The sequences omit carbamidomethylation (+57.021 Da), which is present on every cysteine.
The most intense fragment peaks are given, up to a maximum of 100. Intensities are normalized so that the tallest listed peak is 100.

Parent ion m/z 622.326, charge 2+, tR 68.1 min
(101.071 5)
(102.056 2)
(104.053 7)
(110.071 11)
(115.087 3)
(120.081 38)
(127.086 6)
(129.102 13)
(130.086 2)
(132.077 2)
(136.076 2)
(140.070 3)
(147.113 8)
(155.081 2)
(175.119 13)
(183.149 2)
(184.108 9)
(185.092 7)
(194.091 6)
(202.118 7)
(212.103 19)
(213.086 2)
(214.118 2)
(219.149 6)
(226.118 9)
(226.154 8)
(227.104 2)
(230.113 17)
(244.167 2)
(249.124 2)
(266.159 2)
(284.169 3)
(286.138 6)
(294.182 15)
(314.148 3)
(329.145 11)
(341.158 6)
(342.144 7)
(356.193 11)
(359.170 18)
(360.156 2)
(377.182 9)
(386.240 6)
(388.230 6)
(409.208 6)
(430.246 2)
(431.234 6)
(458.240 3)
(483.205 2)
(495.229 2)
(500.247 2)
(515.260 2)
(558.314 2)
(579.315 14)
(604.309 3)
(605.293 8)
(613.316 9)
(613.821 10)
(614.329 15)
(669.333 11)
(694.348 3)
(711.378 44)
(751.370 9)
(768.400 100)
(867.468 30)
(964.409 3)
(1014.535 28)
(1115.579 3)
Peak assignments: y_7 768.400, y_6 711.378, imm F 120.081, y_8 867.468, y_9 1014.535, b_2-H2O 212.103, b_3-H2O 359.170, b_2 230.113, y_5 614.329, y_1 175.119, y_6++ 356.193, precursor-H2O++ isotope 613.821, precursor-H2O++ 613.316, y_7-NH3 751.370, b_3 377.182, a_2 202.118, int GP-CO 127.086, y_3 388.230, a_1 101.071, y_6-NH3 694.348, b_4-H2O 458.240, y_10 1115.579, b_2-NH3 213.086, int NV 214.118, b_5-H2O 515.260, int TF 249.124, int GP 155.081, b_3-NH3 360.156, int PE 227.104, y_4-NH3 500.247, imm E 102.056
Sequence: QTFVGPPENVR (99%)
Modified residues: none
Monoisotopic mass: 1242.6357 Da
Share of listed intensity explained: 66%
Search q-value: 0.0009
Measured neutral mass: 1242.637 Da
Residues whose order the peaks leave open: P7-E8, N9-V10

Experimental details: The digestion used trypsin. Measured on Q Exactive.